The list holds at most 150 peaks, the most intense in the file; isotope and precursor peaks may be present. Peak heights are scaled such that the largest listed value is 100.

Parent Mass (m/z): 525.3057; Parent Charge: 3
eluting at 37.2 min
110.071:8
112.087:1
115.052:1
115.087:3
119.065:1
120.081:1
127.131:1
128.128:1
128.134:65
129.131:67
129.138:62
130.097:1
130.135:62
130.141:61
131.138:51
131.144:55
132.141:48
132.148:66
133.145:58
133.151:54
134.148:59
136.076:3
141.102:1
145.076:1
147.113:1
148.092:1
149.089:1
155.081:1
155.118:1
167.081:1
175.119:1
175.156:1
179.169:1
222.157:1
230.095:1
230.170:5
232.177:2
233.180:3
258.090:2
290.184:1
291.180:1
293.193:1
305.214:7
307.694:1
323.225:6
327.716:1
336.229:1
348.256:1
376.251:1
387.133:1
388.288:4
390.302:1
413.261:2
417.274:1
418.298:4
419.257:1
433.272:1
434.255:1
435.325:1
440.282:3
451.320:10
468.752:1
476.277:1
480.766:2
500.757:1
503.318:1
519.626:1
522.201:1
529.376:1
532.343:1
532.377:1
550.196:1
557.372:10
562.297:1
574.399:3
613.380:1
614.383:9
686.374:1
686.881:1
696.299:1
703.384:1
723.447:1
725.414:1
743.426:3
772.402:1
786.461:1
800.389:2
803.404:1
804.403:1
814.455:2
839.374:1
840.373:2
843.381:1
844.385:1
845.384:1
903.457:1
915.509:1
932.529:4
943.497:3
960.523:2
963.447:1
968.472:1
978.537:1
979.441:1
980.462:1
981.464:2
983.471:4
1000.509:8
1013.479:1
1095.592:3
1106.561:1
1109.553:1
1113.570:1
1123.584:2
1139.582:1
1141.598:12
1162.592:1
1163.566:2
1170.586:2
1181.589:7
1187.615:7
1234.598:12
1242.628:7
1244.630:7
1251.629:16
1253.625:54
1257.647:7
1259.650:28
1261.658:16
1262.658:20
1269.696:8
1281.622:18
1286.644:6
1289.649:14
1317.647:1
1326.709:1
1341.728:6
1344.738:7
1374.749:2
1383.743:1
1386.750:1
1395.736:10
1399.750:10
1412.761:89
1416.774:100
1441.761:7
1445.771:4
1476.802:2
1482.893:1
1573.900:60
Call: [TMTpro]-LRPC[Carbamidomethyl]EYK[TMTpro] [0.90]
Monoisotopic mass: 1572.8943 Da
Mass error: +0.6 ppm
Bond coverage: 6 of 6
Organism: Rattus norvegicus
Measured neutral mass: 1572.895 Da
Residues the ladder does not order: none
Peaks accounted for: 451.32 y1, 614.38 y2, 307.69 y2^2, 743.43 y3, 903.46 y4, 1000.51 y5, 500.76 y5^2, 418.30 b1, 574.40 b2, 336.23 b3^2, 960.52 b5, 480.77 b5^2, 1123.58 b6, 562.30 b6^2, 725.41 y3-18, 1139.58 y6-17, 557.37 b2-17, 327.72 b3-17^2, 814.46 b4-17, 943.50 b5-17, 1106.56 b6-17, 390.30 a1, 932.53 a5, 1095.59 a6, 519.63 prec-17^3, 1573.90 prec, 112.09 imm. R-17, 136.08 imm. Y, 305.21 intact tag, 127.13 tag reporter, 128.13 tag reporter, 128.13 tag reporter, 129.13 tag reporter, 129.14 tag reporter, 130.14 tag reporter, 130.14 tag reporter, 131.14 tag reporter, 131.14 tag reporter, 132.14 tag reporter, 132.15 tag reporter, 133.15 tag reporter, 133.15 tag reporter, 134.15 tag reporter

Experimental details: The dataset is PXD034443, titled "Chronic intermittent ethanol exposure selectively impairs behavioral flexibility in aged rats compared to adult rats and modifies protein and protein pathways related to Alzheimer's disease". Material from Rattus norvegicus was analysed. The protein sample was treated with trypsin for digestion. Measurements were performed with Q Exactive HF as the instrument.